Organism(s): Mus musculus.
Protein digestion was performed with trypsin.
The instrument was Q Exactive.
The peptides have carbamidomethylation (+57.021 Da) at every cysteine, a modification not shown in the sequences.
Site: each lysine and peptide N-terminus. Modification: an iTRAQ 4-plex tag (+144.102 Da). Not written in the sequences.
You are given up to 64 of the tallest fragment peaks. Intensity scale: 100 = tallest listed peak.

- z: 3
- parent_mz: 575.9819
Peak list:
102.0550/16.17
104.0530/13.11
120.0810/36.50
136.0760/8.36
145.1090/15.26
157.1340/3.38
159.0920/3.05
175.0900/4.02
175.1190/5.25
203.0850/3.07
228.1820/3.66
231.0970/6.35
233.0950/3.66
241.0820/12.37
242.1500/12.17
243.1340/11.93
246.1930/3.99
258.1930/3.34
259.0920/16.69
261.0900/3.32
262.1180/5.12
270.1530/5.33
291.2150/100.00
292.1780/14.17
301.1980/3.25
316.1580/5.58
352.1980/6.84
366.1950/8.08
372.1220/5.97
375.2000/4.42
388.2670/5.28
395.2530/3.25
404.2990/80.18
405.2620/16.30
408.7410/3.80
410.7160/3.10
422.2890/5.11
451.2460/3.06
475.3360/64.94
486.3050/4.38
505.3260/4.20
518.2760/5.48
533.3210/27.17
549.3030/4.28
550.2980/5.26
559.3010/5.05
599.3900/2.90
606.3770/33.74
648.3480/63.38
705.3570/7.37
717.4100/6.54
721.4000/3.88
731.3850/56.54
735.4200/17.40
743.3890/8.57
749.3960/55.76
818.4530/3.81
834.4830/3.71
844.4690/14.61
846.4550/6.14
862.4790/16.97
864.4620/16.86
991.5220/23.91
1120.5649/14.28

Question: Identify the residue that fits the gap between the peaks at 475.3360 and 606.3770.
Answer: Observed 131.0410, residue mass 131.0405, matched to methionine (M).

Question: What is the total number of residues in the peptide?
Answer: Length: 12 residues.

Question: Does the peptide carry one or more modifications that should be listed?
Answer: No modification to report.

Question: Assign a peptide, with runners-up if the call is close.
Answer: {"FLQDTIEEMALK": "99%"}

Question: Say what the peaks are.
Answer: [(102.0550, "immonium E"), (104.0530, "immonium M"), (120.0810, "immonium F"), (145.1090, "whole tag"), (175.0900, "internal MA-CO"), (203.0850, "internal MA"), (231.0970, "internal EE-CO"), (233.0950, "internal EM-CO"), (241.0820, "internal EE-H2O"), (242.1500, "internal LQ"), (243.1340, "internal IE"), (259.0920, "internal EE"), (261.0900, "internal EM"), (291.2150, "y1+"), (292.1780, "b1+"), (404.2990, "y2+"), (405.2620, "b2+"), (475.3360, "y3+"), (505.3260, "a3+"), (533.3210, "b3+"), (606.3770, "y4+"), (648.3480, "b4+"), (717.4100, "y5-H2O+"), (721.4000, "a5+"), (731.3850, "b5-H2O+"), (735.4200, "y5+"), (749.3960, "b5+"), (834.4830, "a6+"), (844.4690, "b6-H2O+"), (846.4550, "y6-H2O+"), (862.4790, "b6+"), (864.4620, "y6+"), (991.5220, "b7+"), (1120.5649, "b8+")]

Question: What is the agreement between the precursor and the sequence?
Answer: Calculated m/z 575.9827 implies an error of -1.4 ppm.

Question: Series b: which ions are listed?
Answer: b1, b2, b3, b4, b5, b6, b7 and b8.

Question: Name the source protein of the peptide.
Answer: Mitochondrial proton/calcium exchanger protein (Letm1, Q9Z2I0), residues 262 to 273.

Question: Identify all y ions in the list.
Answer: y1, y2, y3, y4, y5 and y6.